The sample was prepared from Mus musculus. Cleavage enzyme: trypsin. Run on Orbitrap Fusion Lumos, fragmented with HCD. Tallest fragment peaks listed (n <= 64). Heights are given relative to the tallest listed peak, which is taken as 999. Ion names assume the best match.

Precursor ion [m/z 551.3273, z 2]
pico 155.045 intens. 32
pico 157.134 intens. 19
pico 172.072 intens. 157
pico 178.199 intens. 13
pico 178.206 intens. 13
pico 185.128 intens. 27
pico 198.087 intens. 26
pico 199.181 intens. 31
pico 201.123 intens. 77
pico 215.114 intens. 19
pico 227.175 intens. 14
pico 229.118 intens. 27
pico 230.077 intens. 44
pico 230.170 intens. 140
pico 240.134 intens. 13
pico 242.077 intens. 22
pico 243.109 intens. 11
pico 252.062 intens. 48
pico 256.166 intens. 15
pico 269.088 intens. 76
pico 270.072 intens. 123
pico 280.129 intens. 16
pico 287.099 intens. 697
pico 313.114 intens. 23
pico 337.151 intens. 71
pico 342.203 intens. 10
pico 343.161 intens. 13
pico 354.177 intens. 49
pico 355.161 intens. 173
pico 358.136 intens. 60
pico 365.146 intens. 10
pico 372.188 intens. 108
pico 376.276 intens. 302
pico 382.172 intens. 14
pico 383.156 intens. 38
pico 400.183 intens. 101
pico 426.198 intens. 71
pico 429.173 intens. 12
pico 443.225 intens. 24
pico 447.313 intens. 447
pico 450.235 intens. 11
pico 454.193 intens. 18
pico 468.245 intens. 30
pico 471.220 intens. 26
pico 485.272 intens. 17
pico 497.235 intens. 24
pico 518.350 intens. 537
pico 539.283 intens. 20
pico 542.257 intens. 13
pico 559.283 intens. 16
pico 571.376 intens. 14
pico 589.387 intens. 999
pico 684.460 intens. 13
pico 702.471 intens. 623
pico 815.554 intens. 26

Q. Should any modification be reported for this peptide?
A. Yes. To report: a TMT 6/10/11-plex tag on K9.

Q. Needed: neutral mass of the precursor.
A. First m/z − 1.00728, then × 2: 1100.640 Da.

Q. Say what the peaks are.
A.
376.276 y1
447.313 y2
518.350 y3
589.387 y4
702.471 y5
815.554 y6
172.072 b2
287.099 b3
400.183 b4
571.376 y4-H2O
155.045 b2-NH3
269.088 b3-H2O
270.072 b3-NH3
382.172 b4-H2O
383.156 b4-NH3
372.188 a4
157.134 internal IA-CO
185.128 internal IA
199.181 internal II-CO
201.123 internal DI-CO
227.175 internal II
229.118 internal DI
230.077 internal ND
256.166 internal IAA
342.203 internal DII
343.161 internal NDI
230.170 whole tag

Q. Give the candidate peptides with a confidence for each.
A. GNDIIAAAK[TMT6plex] [firm]

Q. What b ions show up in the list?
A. b2, b3 and b4.

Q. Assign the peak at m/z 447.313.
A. At m/z 447.313 the ion is y2, which denotes the last 2 residues (AK), charge 1+.

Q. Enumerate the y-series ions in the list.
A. y1, y2, y3, y4, y5 and y6.

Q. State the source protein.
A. Vinculin (Vcl, Q64727), residues 916 to 924.